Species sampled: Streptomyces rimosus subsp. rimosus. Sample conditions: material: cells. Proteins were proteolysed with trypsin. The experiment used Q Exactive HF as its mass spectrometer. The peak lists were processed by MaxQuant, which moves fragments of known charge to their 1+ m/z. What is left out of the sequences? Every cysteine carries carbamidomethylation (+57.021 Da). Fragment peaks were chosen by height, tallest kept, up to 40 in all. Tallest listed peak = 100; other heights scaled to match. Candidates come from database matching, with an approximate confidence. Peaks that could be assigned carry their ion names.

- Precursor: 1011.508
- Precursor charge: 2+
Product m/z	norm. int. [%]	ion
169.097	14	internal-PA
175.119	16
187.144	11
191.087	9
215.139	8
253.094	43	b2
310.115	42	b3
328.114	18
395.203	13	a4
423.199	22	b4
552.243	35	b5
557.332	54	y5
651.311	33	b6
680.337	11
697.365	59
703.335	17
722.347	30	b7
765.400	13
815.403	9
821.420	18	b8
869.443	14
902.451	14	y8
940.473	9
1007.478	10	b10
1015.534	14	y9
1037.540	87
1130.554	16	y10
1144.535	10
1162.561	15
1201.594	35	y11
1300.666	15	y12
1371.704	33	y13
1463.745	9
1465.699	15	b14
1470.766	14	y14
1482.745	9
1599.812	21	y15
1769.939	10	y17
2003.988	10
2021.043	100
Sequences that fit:
#1 DHGIEVAVADLSEEPALEK (99%)
Modifications: none
Share of listed intensity explained: 53%
Cleavages seen: 11 of 18
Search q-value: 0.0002
Species: Streptomyces rimosus
Order not shown by the fragments: D1-H2, S12-E14, P15-K19